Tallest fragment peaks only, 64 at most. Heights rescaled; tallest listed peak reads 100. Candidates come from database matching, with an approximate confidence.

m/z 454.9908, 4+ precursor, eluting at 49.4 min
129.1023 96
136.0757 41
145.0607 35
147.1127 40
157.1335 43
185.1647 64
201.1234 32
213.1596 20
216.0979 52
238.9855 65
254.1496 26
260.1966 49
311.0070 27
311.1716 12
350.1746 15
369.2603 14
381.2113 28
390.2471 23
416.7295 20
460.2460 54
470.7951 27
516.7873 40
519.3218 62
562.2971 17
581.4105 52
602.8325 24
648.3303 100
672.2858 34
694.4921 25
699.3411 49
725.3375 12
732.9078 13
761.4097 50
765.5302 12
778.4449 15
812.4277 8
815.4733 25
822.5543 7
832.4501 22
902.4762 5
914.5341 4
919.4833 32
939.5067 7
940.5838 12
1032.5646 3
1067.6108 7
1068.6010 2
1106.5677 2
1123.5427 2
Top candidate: NEKDNALLSAIEESRK (confidence 99%)
Chemical formula: C75H129N23O29
Theoretical neutral mass: 1815.9327 Da
Intensity explained: 39%
Cleavages seen: 7 of 15
From protein: Nuclear pore complex protein Nup93 (Nup93, Q8BJ71)
Neutral mass: 1815.934 Da
Stretches of unproven order: N1-L7, S14-R15
Marked peaks: 129.1023 = y1-H2O, 147.1127 = y1, 216.0979 = a2, 381.2113 = y6++, 390.2471 = y3, 416.7295 = y7++, 460.2460 = y8++, 516.7873 = y9++, 648.3303 = y5, 761.4097 = y6, 832.4501 = y7, 919.4833 = y8, 1032.5646 = y9

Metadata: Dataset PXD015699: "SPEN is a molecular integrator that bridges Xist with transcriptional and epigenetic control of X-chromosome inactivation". The biological material was derived from Mus musculus. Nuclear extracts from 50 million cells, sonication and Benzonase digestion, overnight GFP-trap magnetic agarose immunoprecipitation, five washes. Sample details: material: nuclear extract; extract: GFP-trap immunoprecipitate. Digestion was done with trypsin. Fragmentation by HCD; spectra measured on Q Exactive HF-X.